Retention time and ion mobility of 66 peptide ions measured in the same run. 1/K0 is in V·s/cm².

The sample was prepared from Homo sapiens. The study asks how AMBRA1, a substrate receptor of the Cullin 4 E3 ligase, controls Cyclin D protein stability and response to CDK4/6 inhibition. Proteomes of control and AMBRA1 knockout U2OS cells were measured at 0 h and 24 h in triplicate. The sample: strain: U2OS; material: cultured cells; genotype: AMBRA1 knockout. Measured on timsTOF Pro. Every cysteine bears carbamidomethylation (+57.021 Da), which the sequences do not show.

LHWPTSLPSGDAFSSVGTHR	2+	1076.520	20.3	1.243
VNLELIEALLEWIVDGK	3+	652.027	47.1	0.926
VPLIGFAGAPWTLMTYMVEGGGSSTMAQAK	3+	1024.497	43.3	1.207
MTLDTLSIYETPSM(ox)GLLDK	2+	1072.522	28.4	1.235
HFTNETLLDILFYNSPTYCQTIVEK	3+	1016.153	36.4	1.048
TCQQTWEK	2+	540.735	3.0	0.866
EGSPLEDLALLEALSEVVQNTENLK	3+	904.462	46.9	1.105
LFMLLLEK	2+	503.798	28.7	0.858
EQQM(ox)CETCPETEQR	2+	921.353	4.3	1.077
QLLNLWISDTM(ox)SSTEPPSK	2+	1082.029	26.8	1.246
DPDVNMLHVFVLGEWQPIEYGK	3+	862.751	36.0	0.987
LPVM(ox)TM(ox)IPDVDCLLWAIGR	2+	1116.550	38.3	1.248
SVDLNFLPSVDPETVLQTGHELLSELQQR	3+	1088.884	43.8	1.086
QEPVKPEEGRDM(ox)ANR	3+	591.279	2.6	0.864
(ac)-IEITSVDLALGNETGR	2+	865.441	19.5	1.090
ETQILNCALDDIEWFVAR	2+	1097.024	41.2	1.235
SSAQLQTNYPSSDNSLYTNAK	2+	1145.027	15.6	1.249
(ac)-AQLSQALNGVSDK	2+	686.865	15.7	0.994
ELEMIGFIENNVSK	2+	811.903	28.4	1.059
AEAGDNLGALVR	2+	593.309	16.2	0.910
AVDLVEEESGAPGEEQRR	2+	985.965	12.6	1.185
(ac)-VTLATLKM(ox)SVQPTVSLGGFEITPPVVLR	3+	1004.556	38.0	1.074
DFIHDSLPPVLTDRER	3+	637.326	23.5	0.928
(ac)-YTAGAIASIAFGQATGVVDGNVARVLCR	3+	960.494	41.3	1.030
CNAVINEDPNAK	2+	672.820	7.8	0.942
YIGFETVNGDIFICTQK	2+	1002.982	27.9	1.177
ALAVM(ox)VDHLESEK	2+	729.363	14.3	1.035
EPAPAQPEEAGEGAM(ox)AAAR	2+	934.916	9.8	1.108
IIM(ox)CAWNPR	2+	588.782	14.5	0.903
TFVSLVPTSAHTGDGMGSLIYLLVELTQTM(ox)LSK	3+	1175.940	47.0	1.214
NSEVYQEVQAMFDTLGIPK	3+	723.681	38.3	0.976
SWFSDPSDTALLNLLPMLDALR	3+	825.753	46.8	0.955
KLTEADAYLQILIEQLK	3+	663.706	36.2	0.937
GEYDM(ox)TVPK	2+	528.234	7.1	0.860
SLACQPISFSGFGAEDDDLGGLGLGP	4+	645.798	34.8	0.856
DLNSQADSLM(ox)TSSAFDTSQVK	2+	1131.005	19.3	1.251
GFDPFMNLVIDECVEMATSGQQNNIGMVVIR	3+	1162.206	40.8	1.128
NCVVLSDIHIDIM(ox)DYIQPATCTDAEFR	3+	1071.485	32.0	1.068
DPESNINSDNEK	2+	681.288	3.4	0.949
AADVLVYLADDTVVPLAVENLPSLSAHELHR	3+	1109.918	38.8	1.202
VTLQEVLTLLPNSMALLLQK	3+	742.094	46.9	1.023
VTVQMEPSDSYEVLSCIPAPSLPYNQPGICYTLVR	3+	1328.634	35.0	1.218
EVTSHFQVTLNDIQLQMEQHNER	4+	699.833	24.3	0.976
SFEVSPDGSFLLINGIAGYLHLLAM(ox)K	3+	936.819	45.7	1.121
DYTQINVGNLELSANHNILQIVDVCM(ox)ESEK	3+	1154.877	33.4	1.114
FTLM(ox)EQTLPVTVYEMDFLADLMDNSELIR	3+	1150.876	46.9	1.261
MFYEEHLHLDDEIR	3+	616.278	19.9	0.890
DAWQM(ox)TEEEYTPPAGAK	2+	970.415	17.3	1.133
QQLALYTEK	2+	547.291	12.6	0.908
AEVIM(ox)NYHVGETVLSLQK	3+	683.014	21.4	0.952
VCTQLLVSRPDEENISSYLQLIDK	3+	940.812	31.6	1.036
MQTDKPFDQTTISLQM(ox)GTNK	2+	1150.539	17.4	1.247
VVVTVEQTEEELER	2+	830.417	19.5	1.087
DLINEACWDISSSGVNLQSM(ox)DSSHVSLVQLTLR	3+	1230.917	33.6	1.184
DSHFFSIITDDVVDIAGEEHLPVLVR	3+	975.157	39.3	1.148
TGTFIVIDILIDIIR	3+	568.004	47.1	0.898
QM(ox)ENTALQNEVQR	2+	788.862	9.4	1.010
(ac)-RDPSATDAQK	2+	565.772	3.4	0.883
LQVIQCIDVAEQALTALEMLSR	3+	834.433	46.6	1.047
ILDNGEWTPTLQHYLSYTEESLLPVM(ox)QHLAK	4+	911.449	35.5	1.107
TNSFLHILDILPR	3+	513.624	33.1	0.858
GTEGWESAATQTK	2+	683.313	10.3	0.979
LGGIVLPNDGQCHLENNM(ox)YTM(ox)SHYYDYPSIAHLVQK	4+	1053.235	25.2	1.159
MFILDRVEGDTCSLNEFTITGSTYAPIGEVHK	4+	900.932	30.4	1.139
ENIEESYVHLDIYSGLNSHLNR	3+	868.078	24.2	1.096
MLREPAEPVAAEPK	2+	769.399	11.9	1.043